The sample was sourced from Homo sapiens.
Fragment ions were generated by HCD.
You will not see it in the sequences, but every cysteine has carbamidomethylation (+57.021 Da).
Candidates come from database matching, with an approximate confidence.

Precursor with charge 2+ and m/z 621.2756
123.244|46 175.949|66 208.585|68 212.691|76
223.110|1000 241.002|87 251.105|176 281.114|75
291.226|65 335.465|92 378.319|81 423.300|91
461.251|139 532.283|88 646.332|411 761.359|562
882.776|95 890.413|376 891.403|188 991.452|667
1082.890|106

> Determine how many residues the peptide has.
Residues: 11.

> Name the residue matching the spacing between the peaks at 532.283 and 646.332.
With a residue mass of 114.043, asparagine (N) matches the gap of 114.049.

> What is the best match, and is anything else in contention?
SYTEDNASQAR
Probability correct: 99%

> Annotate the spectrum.
223.110 -> a2+, 251.105 -> b2+, 461.251 -> y4+, 532.283 -> y5+, 646.332 -> y6+, 761.359 -> y7+, 991.452 -> y9+